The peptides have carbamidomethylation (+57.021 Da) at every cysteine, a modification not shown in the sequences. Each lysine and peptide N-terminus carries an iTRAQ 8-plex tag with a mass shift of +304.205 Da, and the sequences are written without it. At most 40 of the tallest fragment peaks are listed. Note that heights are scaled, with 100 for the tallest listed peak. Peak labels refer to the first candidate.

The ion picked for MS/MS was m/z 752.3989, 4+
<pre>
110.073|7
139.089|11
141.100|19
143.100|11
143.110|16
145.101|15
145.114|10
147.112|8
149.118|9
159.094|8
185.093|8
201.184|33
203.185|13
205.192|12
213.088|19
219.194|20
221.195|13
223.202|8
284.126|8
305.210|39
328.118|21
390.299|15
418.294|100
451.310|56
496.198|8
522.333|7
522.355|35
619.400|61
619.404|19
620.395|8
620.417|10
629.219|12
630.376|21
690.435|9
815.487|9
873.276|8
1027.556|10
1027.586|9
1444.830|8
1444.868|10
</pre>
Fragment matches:
451.310 → y1 +K
522.355 → y2 +A
619.404 → y3 +P
690.435 → y4 +A
418.294 → b1 +I
630.376 → b3 +PD
1444.868 → b8
390.299 → a1
496.198 → internal PDPDA
629.219 → internal PDDWD
815.487 → internal PDAVK
159.094 → immonium W
305.210 → cleaved tag
Likeliest peptide: IPDPDAVKPDDWDEDAPAK (90%)
Calculated monoisotopic mass: 3005.5750 Da
Explained intensity: 47%
Cleavages seen: 7 of 18
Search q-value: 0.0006
From protein: Calnexin (CANX, A0ABI7ZKC6)

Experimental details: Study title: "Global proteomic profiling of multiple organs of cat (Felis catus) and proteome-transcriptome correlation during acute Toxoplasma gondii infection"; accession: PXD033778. Taxonomy: Felis catus. Experimental condition: time: 7 days post-infection. The peptides come from proteins digested with trypsin. Source instrument: TripleTOF 5600.